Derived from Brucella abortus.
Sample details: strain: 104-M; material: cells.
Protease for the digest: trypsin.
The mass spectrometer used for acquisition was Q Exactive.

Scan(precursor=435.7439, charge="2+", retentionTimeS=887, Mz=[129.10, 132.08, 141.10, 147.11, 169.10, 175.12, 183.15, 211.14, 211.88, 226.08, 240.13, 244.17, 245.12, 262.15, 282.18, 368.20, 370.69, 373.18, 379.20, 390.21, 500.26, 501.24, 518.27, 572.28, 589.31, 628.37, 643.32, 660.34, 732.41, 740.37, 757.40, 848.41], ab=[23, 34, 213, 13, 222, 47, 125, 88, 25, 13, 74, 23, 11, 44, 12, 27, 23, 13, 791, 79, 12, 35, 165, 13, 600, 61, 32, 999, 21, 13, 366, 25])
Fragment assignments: 175.12 y1 +R, 262.15 y2 +S, 390.21 y3 +Q, 518.27 y4 +Q, 589.31 y5 +A, 660.34 y6 +A, 757.40 y7 +P, 379.20 y7^2, 211.14 b2 +LP, 282.18 b3 +A, 245.12 y2-NH3, 373.18 y3-NH3, 500.26 y4-H2O, 501.24 y4-NH3, 572.28 y5-NH3, 643.32 y6-NH3, 740.37 y7-NH3, 370.69 y7-NH3^2, 183.15 a2, 141.10 internal PA-CO, 169.10 internal PA, 240.13 internal PAA, 368.20 internal PAAQ
Rank 1: LPAAQQSR [99%]
Elemental formula: C36H63N13O12 | Calculated mass: 869.4719 Da | Precursor mass error: +1.5 ppm | Order not shown by the fragments: none